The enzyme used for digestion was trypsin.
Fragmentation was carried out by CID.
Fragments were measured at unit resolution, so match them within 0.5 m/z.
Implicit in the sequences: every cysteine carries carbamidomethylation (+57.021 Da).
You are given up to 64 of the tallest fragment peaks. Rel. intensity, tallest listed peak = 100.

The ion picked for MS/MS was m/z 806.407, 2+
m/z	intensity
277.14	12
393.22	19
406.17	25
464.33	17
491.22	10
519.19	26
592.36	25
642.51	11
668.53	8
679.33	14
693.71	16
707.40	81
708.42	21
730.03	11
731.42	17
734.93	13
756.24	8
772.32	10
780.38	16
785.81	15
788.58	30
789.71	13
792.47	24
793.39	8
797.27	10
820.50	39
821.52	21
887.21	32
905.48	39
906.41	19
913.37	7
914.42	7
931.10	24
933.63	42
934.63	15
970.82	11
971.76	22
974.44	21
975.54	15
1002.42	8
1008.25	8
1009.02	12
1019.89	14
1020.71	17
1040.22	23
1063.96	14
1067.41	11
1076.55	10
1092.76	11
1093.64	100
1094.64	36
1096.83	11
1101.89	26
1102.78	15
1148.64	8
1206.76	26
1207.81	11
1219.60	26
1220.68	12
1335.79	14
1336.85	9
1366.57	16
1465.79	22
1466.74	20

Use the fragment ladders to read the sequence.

Neutral mass 1610.799 Da (precursor m/z 806.407, 2+).

Starting from water plus a proton (19.018), the y series reads from the C-terminus:
y ion 393.22: +374.20 = a stretch that the mass alone does not identify
y ion 464.33: +71.11 = A
y ion 592.36: +128.03 = K/Q
y ion 707.40: +115.04 = D
y ion 820.50: +113.10 = L/I
y ion 933.63: +113.13 = L/I
y ion 1093.64: +160.01 = C(+57.02)
y ion 1206.76: +113.12 = L/I
y ion 1335.79: +129.03 = E
Last y ion to whole peptide (MH+): 276.02 = a gap (could be E + F, or E + M(+15.99), or L/I + Y, in either order)

b series | from N-terminus | start H+ (1.007):
b2 277.14: +276.13 = a gap (could be E + F, or E + M(+15.99), or L/I + Y, in either order)
b3 406.17: +129.03 = E
b4 519.19: +113.02 = L/I
b5 679.33: +160.14 = C(+57.02)
b6 792.47: +113.14 = L/I
b7 905.48: +113.01 = L/I
b9 1148.64: +243.16 = a gap (could be D + K/Q, or E + N, or G + W, or R + S, in either order)
b10 1219.60: +70.96 = A
b11 1366.57: +146.97 = F
b12 1465.79: +99.22 = V
From the last b ion to the whole peptide (MH+ - H2O): 128.01 = K/Q

From these steps alone: [gap 276.13]ELCLLD(K/Q)AFV(K/Q). Leu and Ile weigh the same, so both are written L.

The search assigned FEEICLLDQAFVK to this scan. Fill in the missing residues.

The gap of 276.13 is FE, calculated 276.111.
Calculated mass 1610.801 Da; observed 1610.799 Da.

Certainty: 0.99
Fragment ions: 1093.64 (y9); 707.40 (y6); 933.63 (y8); 905.48 (b7); 820.50 (y7); 1094.64 (y9 iso1); 519.19 (b4); 1219.60 (b10); 1206.76 (y10); 406.17 (b3); 592.36 (y5); 792.47 (b6); 1465.79 (b12); 708.42 (y6 iso1); 821.52 (y7 iso1); 1466.74 (b12 iso1); 393.22 (y3); 906.41 (b7 iso1); 464.33 (y4); 1366.57 (b11); 934.63 (y8 iso1); 679.33 (b5); 1335.79 (y11); 277.14 (b2); 1220.68 (b10 iso1); 1207.81 (y10 iso1); 491.22 (a4); 1076.55 (y9-NH3); 1336.85 (y11 iso1); 668.53 (y11^2); 793.39 (b6 iso1); 1148.64 (b9); 1002.42 (b8-H2O)